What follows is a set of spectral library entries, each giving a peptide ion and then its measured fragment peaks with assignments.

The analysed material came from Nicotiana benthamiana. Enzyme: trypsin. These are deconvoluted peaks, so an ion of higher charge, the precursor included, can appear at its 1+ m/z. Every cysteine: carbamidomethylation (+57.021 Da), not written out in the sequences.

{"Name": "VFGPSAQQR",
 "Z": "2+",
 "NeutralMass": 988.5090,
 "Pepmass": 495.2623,
 "peaks": [[101.07, 3, "immonium Q"], [102.05, 8], [104.05, 16], [110.07, 6], [120.08, 31, "immonium F"], [127.09, 7, "GP-CO internal"], [129.10, 21], [130.09, 5], [136.08, 3], [141.07, 4, "SA-H2O internal"], [141.10, 2], [143.12, 2], [145.10, 2], [146.06, 4], [147.11, 13], [155.08, 9, "GP internal"], [157.10, 8, "PS-CO internal"], [157.13, 5], [159.08, 5, "SA internal"], [169.10, 3], [171.11, 2], [173.09, 6], [173.13, 2], [175.12, 9, "y1"], [180.10, 3], [185.09, 5, "PS internal"], [185.13, 6], [186.12, 8], [191.08, 4], [201.09, 6], [201.12, 3], [204.13, 8], [205.10, 2, "FG internal"], [214.12, 2], [215.14, 2], [218.15, 4], [219.08, 2], [219.15, 37, "a2"], [226.12, 3], [242.11, 2, "GPS internal"], [243.13, 2], [246.13, 7], [247.14, 10, "b2"], [272.12, 2], [276.10, 9], [295.12, 5], [303.20, 3], [304.16, 3, "b3"], [343.16, 2], [346.18, 2], [431.24, 5, "y3"], [438.73, 5], [463.76, 2], [478.72, 2], [490.26, 2], [502.27, 7, "y4"], [517.28, 2], [562.28, 2], [565.24, 4], [567.25, 2], [571.29, 3, "y5-H2O"], [588.32, 4], [589.30, 15, "y5"], [601.34, 2], [604.33, 4], [629.30, 2], [645.33, 2], [647.37, 2], [677.30, 3], [686.36, 50, "y6"], [693.30, 6], [716.39, 3], [725.37, 5, "y7-H2O"], [726.35, 2, "y7-NH3"], [730.38, 5], [733.37, 3], [742.39, 3], [743.38, 100, "y7"], [746.38, 4], [776.37, 7], [784.43, 4], [788.40, 2], [804.41, 6], [806.38, 8], [813.42, 2], [817.42, 3], [832.44, 2], [877.41, 4], [889.46, 3], [890.45, 20, "y8"], [892.38, 2], [892.45, 3], [901.46, 5], [931.40, 3], [949.41, 3], [971.50, 5], [1001.48, 4], [1030.47, 2], [1263.64, 3], [1350.67, 9]]}
How sure: 99%

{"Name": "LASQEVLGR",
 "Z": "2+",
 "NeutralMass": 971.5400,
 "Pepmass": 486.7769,
 "peaks": [[101.07, 7, "immonium Q"], [102.05, 9, "immonium E"], [105.07, 6], [110.07, 19], [112.09, 5, "immonium R-NH3"], [115.09, 5], [120.08, 13], [129.10, 38], [130.09, 12], [136.08, 30], [143.12, 19], [147.11, 24], [157.13, 42, "a2"], [158.09, 11, "y1-NH3"], [159.08, 4], [169.10, 6], [171.11, 7], [175.12, 61, "y1"], [177.04, 3], [181.06, 4], [185.09, 7], [185.13, 37, "b2"], [185.16, 5], [197.09, 4], [199.18, 6], [200.10, 6], [200.14, 5], [201.12, 5], [209.13, 4], [210.02, 4], [211.14, 3], [213.09, 7], [213.16, 5], [214.12, 7], [215.14, 3], [216.10, 16], [218.15, 5], [219.11, 3], [223.16, 6], [227.14, 3], [227.18, 5], [230.08, 12], [232.14, 12, "y2"], [244.09, 5], [244.17, 8, "a3"], [251.15, 11], [257.16, 9], [260.20, 10], [271.18, 10], [288.20, 8], [313.19, 3], [345.14, 4, "SQE internal"], [345.22, 16, "y3"], [347.70, 3], [373.20, 7], [385.71, 4, "y7-H2O++"], [403.23, 6], [411.25, 4], [414.62, 3], [423.23, 4], [430.14, 6], [436.65, 4], [444.29, 20, "y4"], [452.26, 9], [455.23, 8], [468.32, 5], [469.29, 43], [470.27, 24], [477.77, 5, "p-H2O++"], [491.18, 4], [516.32, 6], [573.33, 53, "y5"], [583.32, 6], [591.35, 12], [597.35, 6], [599.35, 12], [605.37, 3], [630.38, 8], [648.34, 4], [662.39, 5], [663.35, 12], [667.30, 6], [683.38, 7, "y6-H2O"], [684.37, 9, "y6-NH3"], [694.20, 18], [694.40, 6], [701.39, 23, "y6"], [724.36, 4], [745.38, 8], [746.39, 10], [758.44, 44], [771.40, 11, "y7-NH3"], [788.43, 100, "y7"], [841.45, 6, "y8-H2O"], [857.27, 10], [859.42, 4], [859.46, 36, "y8"], [870.29, 8], [927.31, 9], [971.53, 35]]}
How sure: 99%

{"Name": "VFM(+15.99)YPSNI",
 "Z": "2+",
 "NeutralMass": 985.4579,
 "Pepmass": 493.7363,
 "peaks": [[101.06, 2], [102.05, 3], [109.06, 4], [110.07, 2], [111.08, 2], [112.11, 2], [113.06, 3], [115.08, 4], [120.05, 4], [120.08, 19, "immonium F"], [123.08, 5], [129.10, 8], [130.09, 2], [132.10, 21, "y1"], [136.08, 7, "immonium Y"], [139.08, 4], [143.12, 2], [147.11, 8], [155.12, 3], [157.10, 3], [157.13, 18], [165.09, 2], [166.09, 2], [169.09, 5], [171.10, 2], [173.13, 2], [175.12, 7], [183.11, 5], [185.09, 3], [185.13, 17], [187.11, 2], [199.14, 2], [199.18, 50], [200.14, 4], [201.12, 4], [202.08, 4], [209.13, 2], [212.09, 4], [214.09, 2], [217.13, 2], [219.15, 9, "a2"], [227.14, 2], [227.18, 24], [228.13, 3, "y2-H2O"], [229.12, 9, "y2-NH3"], [230.08, 2], [242.15, 2], [243.10, 2], [246.14, 8, "y2"], [247.14, 6, "b2"], [270.14, 3], [283.11, 7], [295.11, 5], [298.21, 3], [299.13, 5, "PSN internal"], [300.12, 4], [311.11, 6], [313.22, 3], [317.22, 4], [341.22, 3], [362.16, 2], [367.20, 2], [394.18, 47, "b3"], [413.20, 4, "y4-NH3"], [426.31, 3], [430.23, 9, "y4"], [458.17, 6, "FM(+15.99)Y internal"], [463.18, 3], [474.30, 2], [486.17, 3], [503.30, 3], [529.25, 11, "a4"], [531.32, 16], [532.33, 23], [557.24, 17, "b4"], [574.33, 8], [626.30, 3, "a5"], [629.35, 3], [630.39, 2], [631.39, 6], [654.29, 4, "b5"], [659.38, 2], [687.41, 11], [688.42, 29], [695.31, 4], [701.35, 2], [703.38, 16], [723.31, 2, "b6-H2O"], [741.33, 2, "b6"], [758.45, 28], [759.45, 100], [768.43, 2], [776.42, 4], [792.36, 2], [802.44, 26], [854.52, 5], [855.37, 2, "b7"], [872.54, 7], [873.47, 24], [1153.63, 7]]}
How sure: 99%

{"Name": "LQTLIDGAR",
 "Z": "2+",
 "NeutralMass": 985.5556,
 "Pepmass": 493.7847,
 "peaks": [[101.07, 13, "immonium Q"], [102.05, 19], [110.07, 13], [120.08, 46], [127.09, 6], [128.11, 11], [129.10, 36], [130.09, 10], [131.12, 26], [136.08, 41], [141.10, 14], [143.12, 14], [147.11, 21], [155.08, 6], [155.12, 10], [157.13, 15], [158.09, 8, "y1-NH3"], [159.08, 6], [169.06, 7], [171.11, 23], [173.13, 23], [175.12, 44, "y1"], [183.11, 10], [183.15, 15], [185.09, 6], [185.13, 6], [185.16, 30], [186.09, 27], [197.13, 9], [199.11, 9], [199.18, 12], [200.14, 12], [201.12, 13], [211.14, 9], [213.16, 15], [221.13, 24], [225.12, 15, "b2-NH3"], [231.15, 8], [232.14, 7], [233.16, 7], [242.15, 27, "b2"], [244.17, 6], [271.18, 10], [288.20, 24], [299.17, 14], [303.18, 22, "y3"], [341.11, 14], [343.20, 7, "b3"], [372.22, 9], [379.71, 7], [417.25, 20], [418.20, 15, "y4"], [460.25, 7], [460.59, 6], [461.25, 9], [466.28, 6], [474.27, 8], [516.31, 25], [531.29, 29, "y5"], [545.34, 8], [573.33, 10], [574.33, 25], [589.31, 8], [603.31, 23], [629.40, 7], [644.37, 33, "y6"], [662.32, 7], [667.31, 9], [674.39, 6], [687.42, 24], [689.36, 19], [701.40, 10], [702.39, 20], [708.36, 7], [727.37, 9], [743.44, 11], [745.42, 100, "y7"], [758.42, 10], [772.44, 7], [773.45, 10], [775.41, 11], [779.30, 6], [787.46, 13], [800.50, 6], [815.47, 9], [838.44, 14], [854.44, 11], [855.47, 9, "y8-H2O"], [856.45, 14, "y8-NH3"], [888.50, 6], [900.44, 7], [951.52, 12], [1054.60, 7], [1103.56, 6], [1123.62, 19], [1180.64, 45], [1214.59, 16], [1281.69, 72], [1291.68, 8], [1378.74, 11]]}
How sure: 99%

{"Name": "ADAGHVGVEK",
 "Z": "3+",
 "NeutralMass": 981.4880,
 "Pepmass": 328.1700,
 "peaks": [[101.07, 2], [101.11, 3, "immonium K"], [101.47, 3], [102.05, 14, "immonium E"], [110.07, 32, "immonium H"], [112.09, 7], [114.05, 2], [115.09, 21], [116.07, 2], [120.08, 24], [127.09, 2], [129.07, 3], [129.10, 46, "y1-H2O"], [130.09, 27, "y1-NH3"], [134.99, 4], [136.08, 10], [141.07, 33], [141.10, 2], [142.05, 3], [143.08, 8], [143.12, 5], [147.11, 45, "y1"], [157.10, 4], [157.11, 3], [158.09, 4], [159.08, 35, "a2"], [163.00, 5], [167.09, 2], [171.11, 2], [171.15, 51], [174.99, 76], [175.12, 28], [176.99, 21], [180.99, 3], [181.01, 6], [183.15, 3], [185.06, 4], [187.07, 18, "b2"], [189.09, 4], [194.00, 5], [195.09, 9], [197.13, 2], [199.14, 18], [201.11, 3], [201.12, 3], [202.08, 17], [207.94, 3], [213.09, 2], [215.14, 2], [217.08, 2], [219.00, 5], [220.60, 2], [226.16, 2], [229.13, 4], [234.65, 6], [234.99, 5], [235.11, 4], [236.01, 15], [240.13, 7], [244.17, 16], [248.16, 5], [249.10, 2], [249.12, 2], [251.00, 18], [253.00, 10], [257.65, 46], [258.14, 13, "y2-H2O"], [266.13, 10, "AGH internal"], [269.03, 7], [306.66, 8], [310.01, 9], [341.22, 22], [381.15, 8, "DAGH internal"], [387.27, 2], [391.20, 3], [417.25, 9], [422.22, 8], [432.25, 19, "y4"], [438.24, 3], [441.21, 4], [447.23, 3, "y9-H2O++"], [447.72, 4, "y9-NH3++"], [458.24, 100], [468.29, 5], [480.22, 3], [514.30, 21], [515.33, 3], [521.28, 5], [531.31, 17, "y5"], [537.24, 4], [551.32, 4], [556.38, 4], [557.30, 22], [636.31, 5], [668.37, 31, "y6"], [698.32, 2], [725.39, 42, "y7"], [765.35, 3], [796.43, 33, "y8"], [911.46, 32, "y9"]]}
How sure: 99%